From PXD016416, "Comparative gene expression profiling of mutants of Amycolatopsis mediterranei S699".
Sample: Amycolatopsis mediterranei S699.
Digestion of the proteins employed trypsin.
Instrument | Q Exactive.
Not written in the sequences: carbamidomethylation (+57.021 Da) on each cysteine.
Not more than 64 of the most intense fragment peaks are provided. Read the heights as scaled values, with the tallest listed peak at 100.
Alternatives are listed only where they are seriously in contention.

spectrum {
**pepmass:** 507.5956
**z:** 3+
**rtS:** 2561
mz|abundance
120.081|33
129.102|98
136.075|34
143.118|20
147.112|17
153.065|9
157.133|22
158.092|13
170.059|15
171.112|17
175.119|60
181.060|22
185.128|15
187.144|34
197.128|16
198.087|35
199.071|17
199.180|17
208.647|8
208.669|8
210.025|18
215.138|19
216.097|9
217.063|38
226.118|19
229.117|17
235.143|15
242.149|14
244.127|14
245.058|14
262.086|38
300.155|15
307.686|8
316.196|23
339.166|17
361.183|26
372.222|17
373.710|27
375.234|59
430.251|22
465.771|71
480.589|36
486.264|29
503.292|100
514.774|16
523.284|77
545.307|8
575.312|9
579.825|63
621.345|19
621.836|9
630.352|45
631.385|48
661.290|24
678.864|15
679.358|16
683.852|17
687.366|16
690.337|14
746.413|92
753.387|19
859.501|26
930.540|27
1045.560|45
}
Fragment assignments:
175.119	y1 +R
375.234	y3 +SL
503.292	y4 +Q
631.385	y5 +K
316.196	y5++
746.413	y6 +D
373.710	y6++
859.501	y7 +L
430.251	y7++
930.540	y8 +A
465.771	y8++
1045.560	y9 +D
523.284	y9++
579.825	y10++ +L
630.352	y11++ +T
687.366	y12++ +N
262.086	b2 +M[Oxidation]N
158.092	y1-NH3
486.264	y4-NH3
307.686	y5-NH3++
514.774	y9-NH3++
621.345	y11-H2O++
621.836	y11-NH3++
678.864	y12-NH3++
198.087	b2-CH4SO
245.058	b2-NH3
157.133	internal AL-CO
185.128	internal AL
187.144	internal TL-CO
197.128	internal TL-H2O
215.138	internal TL
216.097	internal NT
229.117	internal LD
244.127	internal DK
300.155	internal LDA
Putative peptide: M[Oxidation]NTLDALDKQSLR
Certainty: very strong, 99%
Next best: none
Error: -1.0 ppm
Explained intensity: 65%
Cleavages seen: 11 of 12
From protein: Large ribosomal subunit protein bL19 (rplS, A0A9R0U7B2)
Protein positions: 1-13
Observed mass: 1519.765 Da
Residues the ladder does not order: S11-L12